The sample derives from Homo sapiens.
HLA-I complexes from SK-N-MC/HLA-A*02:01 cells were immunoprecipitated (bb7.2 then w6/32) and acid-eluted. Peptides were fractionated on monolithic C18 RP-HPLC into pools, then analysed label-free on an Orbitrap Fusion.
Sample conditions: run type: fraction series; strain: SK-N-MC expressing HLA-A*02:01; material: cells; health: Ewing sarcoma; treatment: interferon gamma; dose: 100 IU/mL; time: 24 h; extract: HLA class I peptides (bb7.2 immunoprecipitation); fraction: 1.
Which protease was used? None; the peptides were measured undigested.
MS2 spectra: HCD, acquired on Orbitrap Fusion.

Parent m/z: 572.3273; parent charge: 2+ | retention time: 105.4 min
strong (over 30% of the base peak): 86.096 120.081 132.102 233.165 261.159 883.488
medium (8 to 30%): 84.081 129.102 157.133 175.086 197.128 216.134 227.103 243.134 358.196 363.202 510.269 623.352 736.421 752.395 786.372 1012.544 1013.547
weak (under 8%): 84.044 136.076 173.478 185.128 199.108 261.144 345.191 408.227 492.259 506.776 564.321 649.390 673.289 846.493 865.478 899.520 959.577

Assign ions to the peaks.
- y_1+ +L, 132.10
- y_2+ +E, 261.14
- y_5+ +KFI, 649.39
- y_6+ +S, 736.42
- y_7+ +F, 883.49
- b_2+ +FL, 261.16
- b_3+ +F, 408.23
- b_5+ +SK, 623.35
- b_8+ +FIE, 1012.54
- b_8++, 506.78
- y_2-H2O+, 243.13
- y_7-H2O+, 865.48
- a_2+, 233.17
- internal SK, 216.13
- internal FSK-H2O, 345.19
- internal FSK, 363.20
- internal FSKF, 510.27
- imm. E-H2O, 84.04
- imm. K-NH3, 84.08
- imm. L/I, 86.10
- imm. F, 120.08
- b_8+ M+1, 1013.55

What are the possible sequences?
1) FLFSKFIEL | high, 99%

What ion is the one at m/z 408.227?
m/z 408.227 = b_3+; the first 3 residues (FLF), charge 1+.